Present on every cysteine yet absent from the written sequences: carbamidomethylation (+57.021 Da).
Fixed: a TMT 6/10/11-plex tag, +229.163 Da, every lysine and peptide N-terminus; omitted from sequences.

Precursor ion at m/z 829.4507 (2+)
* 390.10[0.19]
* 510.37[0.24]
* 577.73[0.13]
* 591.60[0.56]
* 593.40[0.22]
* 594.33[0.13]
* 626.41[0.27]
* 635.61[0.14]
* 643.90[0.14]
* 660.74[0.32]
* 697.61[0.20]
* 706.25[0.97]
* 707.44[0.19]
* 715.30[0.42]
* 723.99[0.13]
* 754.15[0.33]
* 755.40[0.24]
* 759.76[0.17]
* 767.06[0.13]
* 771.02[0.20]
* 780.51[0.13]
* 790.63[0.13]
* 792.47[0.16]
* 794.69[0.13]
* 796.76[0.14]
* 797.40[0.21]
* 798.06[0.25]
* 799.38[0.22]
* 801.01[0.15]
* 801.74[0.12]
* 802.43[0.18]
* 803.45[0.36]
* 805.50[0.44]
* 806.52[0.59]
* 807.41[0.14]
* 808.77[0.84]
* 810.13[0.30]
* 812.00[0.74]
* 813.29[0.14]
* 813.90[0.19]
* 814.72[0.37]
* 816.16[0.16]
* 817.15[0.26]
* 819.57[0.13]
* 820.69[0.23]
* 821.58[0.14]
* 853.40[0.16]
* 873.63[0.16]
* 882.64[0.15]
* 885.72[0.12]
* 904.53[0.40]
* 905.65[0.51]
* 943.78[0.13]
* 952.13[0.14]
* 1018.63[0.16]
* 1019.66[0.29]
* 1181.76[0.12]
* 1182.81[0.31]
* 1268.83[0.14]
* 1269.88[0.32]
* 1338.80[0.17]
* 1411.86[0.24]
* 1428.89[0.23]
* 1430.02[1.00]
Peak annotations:
y3: 390.10
y6: 754.15
y7: 853.40
y8: 952.13
b3: 593.40
b4: 706.25
b5: 805.50
b6: 904.53
b7: 1018.63
b8: 1181.76
b8 2+: 591.60
b9: 1268.83
b10: 1428.89
parent-H2O 2+: 820.69
b4 isotope: 707.44
Peptide call: HLILVVNYSCPN - confident
Matched intensity: 27%; Protein match: Probable ATP-dependent RNA helicase DDX46 (DDX46, Q7L014); Residues: 687-698; Cleavage: one end was not made by the enzyme

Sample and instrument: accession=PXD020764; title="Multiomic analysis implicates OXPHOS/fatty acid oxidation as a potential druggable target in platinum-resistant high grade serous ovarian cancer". The sample analysed here came from Homo sapiens. Cell lysates digested, acetyl-lysine peptides enriched with an antibody, TMT-10plex labelled with a pooled bridge channel, analysed by LC-MS/MS on an Orbitrap Fusion. Recorded for this sample: material: cells; health: high grade serous ovarian cancer; extract: acetyl-lysine peptide enrichment (acetylome); multiplexed conditions: cell line pairs (platinum-sensitive and resistant), carboplatin 8 h, 24 h or vehicle, plus bridge channel. The sample was digested using trypsin. Acquisition: CID on Orbitrap Fusion. Low-resolution MS/MS; allow 0.5 m/z on fragment masses.